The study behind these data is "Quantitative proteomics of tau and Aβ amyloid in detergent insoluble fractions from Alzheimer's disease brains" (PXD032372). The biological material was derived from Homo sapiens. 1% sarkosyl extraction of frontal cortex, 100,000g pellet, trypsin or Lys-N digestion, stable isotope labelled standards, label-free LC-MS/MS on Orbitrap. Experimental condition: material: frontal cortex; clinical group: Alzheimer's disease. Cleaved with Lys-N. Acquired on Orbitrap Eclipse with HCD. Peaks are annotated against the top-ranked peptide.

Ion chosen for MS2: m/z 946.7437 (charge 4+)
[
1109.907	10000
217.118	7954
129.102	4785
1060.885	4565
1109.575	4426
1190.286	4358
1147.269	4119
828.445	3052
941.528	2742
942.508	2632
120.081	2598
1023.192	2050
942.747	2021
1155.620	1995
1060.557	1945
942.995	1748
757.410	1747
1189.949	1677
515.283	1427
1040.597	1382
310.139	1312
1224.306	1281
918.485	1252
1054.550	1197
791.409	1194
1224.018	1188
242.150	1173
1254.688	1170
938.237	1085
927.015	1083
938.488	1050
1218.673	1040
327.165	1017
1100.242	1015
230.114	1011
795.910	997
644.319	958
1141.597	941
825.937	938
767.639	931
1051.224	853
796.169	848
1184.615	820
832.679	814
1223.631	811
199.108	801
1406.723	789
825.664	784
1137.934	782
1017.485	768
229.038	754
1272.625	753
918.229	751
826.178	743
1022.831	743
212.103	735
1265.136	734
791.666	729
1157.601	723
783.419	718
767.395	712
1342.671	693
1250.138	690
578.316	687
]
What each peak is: b(30)+++ isotope 1109.907 | y(2) 217.118 | b(29)+++ isotope 1060.885 | b(30)+++ 1109.575 | y(32)+++ 1190.286 | b(31)+++ 1147.269 | b(8) 828.445 | b(9) 941.528 | imm. F 120.081 | b(11) 1155.620 | b(29)+++ 1060.557 | b(7) 757.410 | b(32)+++ 1189.949 | b(5) 515.283 | b(10) 1040.597 | int. LQ 242.150 | b(12) 1254.688 | b(17)++ 927.015 | y(3)-H2O 327.165 | int. QT 230.114 | b(6) 644.319 | b(33)+++ 1223.631 | b(2)-NH3 199.108 | int. QT-H2O 212.103 | b(11)++ 578.316
Putative peptide: KSLADELALVDVLEDKLKGEMMDLQHGSLFLQTP
Reliability: highly likely, 90%
Cleavages seen: 15 of 33 | Order not fixed by the main ion series: K1-S2, L3-D5, L13-L17, K18-L29